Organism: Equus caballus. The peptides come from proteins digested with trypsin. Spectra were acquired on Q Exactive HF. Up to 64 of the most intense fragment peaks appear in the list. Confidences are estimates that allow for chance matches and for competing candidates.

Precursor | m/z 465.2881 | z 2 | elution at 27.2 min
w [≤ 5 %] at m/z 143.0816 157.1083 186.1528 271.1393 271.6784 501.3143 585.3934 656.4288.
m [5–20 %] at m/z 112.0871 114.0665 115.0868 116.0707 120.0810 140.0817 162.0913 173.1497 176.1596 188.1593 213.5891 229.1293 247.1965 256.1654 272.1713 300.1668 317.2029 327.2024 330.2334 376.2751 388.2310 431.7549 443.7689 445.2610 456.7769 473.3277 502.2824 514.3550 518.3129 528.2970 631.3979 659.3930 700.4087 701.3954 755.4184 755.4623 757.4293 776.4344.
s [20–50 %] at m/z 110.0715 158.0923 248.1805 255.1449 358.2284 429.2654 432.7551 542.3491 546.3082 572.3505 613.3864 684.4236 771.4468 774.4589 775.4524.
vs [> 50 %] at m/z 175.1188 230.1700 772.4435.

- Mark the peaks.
  y1 175.1188, tag ion 230.1700, b4 613.3864, y1-NH3 158.0923, b5 684.4236, b3 542.3491, b2 429.2654, b1 358.2284, y6 572.3505, imm. R-NH3 112.0871, y2-NH3 229.1293, a1 330.2334, precursor-NH3(2+) 456.7769, y3-NH3 300.1668, y4 388.2310, ALA internal 256.1654, ALAA internal 327.2024, b6 755.4623, a3 514.3550, y5 501.3143, a4 585.3934, a5 656.4288, y1-H2O 157.1083

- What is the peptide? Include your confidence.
  (tmt)-QALAAAR 0.99

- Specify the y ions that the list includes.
  y1, y4, y5 and y6.

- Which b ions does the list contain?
  b1, b2, b3, b4, b5 and b6.